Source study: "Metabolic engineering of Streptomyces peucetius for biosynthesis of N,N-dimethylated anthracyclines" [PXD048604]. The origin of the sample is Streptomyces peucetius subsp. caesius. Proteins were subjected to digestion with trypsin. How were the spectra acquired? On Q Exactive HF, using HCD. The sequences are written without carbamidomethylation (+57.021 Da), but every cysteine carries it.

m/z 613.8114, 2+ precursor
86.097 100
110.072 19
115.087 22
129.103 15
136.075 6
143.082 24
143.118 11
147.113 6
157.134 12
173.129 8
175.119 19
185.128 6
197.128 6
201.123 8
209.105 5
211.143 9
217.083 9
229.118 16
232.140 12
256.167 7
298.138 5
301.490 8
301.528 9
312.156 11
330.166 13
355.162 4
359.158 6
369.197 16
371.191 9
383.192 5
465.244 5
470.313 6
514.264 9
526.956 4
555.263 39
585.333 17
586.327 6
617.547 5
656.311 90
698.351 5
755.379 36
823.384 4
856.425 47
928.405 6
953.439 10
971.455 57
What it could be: {"AAIDTVTGEHGR": 0.99}
Modifications: none
Share of listed intensity explained: 78%
Cleavages seen: 9 of 11
Neutral mass: 1225.608 Da
Stretches of unproven order: G8-E9
Assigned peaks: 175.119: y1, 232.140: y2, 369.197: y3, 555.263: y5, 656.311: y6, 755.379: y7, 856.425: y8, 971.455: y9, 143.082: b2, 256.167: b3, 371.191: b4, 953.439: y9-H2O, 115.087: a2, 157.134: AI-CO internal, 173.129: TV-CO internal, 185.128: AI internal, 201.123: TV internal, 217.083: DT internal, 229.118: ID internal, 312.156: IDT-H2O internal, 330.166: IDT internal, 86.097: imm(L/I), 110.072: imm(H)